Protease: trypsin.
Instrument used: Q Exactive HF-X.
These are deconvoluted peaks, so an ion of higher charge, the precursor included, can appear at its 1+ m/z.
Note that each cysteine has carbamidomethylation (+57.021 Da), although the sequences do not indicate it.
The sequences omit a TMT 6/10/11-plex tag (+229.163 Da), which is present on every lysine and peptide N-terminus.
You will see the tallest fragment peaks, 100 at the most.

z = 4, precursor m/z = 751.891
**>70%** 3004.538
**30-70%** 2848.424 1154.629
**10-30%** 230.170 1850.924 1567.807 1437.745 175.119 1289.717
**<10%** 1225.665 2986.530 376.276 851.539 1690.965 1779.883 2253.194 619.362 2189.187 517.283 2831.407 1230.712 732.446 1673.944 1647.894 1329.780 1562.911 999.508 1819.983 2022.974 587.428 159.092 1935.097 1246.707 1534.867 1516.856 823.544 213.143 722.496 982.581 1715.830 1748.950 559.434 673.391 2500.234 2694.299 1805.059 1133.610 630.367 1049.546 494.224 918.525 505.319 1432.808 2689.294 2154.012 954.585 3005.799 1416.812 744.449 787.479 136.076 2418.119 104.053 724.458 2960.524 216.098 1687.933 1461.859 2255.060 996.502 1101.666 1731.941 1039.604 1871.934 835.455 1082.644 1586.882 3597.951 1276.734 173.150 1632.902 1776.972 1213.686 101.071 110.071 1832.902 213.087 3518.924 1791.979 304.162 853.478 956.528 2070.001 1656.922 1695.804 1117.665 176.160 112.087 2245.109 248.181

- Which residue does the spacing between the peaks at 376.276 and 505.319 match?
  The peaks are 129.043 apart, matching glutamate (E) with residue mass 129.043.

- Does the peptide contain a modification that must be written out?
  No, none to report.

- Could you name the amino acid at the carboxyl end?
  K, that is, lysine.

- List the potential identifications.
  KYTMGDAPDYDRSQWLNEK
Estimated probability: 0.99

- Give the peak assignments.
  376.276: y1
505.319: y2
619.362: y3
732.446: y4
918.525: y5
1133.610: y7
1289.717: y8
1567.807: y10
1779.883: y12
1850.924: y13
2022.974: y15
2154.012: y16
2255.060: y17
2418.119: y18
587.428: b1
851.539: b3
982.581: b4
1039.604: b5
1154.629: b6
1225.665: b7
1437.745: b9
1715.830: b11
1871.934: b12
2500.234: b17
1832.902: y13-H2O
2070.001: b14-NH3
559.434: a1
722.496: a2
823.544: a3
954.585: a4
3004.538: precursor
101.071: imm. Q
104.053: imm. M
112.087: imm. R-NH3
136.076: imm. Y
159.092: imm. W
230.170: intact tag

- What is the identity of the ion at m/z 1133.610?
  Ion: y7. m/z: 1133.610. Corresponds to the last 7 residues (SQWLNEK), charge 1+.

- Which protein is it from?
  Glutathione S-transferase Mu 4 (GSTM4, Q03013), residues 32 to 50; number of other genes with the same peptide: 2.